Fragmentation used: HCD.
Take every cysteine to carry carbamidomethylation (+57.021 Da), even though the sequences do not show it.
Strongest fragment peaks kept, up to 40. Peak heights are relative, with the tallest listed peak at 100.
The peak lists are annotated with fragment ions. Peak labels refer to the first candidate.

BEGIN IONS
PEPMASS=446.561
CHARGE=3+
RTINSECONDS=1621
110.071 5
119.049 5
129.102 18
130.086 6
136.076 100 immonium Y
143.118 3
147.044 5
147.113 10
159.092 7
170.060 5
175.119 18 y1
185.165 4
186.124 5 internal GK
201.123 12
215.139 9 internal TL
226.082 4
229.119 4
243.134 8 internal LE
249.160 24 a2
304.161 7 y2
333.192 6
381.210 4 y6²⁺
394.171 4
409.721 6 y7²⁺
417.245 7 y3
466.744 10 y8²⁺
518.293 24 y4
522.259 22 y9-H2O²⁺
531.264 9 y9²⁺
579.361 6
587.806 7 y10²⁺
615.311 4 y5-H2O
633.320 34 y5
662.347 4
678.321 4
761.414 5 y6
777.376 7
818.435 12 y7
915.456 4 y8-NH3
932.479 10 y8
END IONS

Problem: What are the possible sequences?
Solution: YLENGKDTLER
Chance of being right: 99%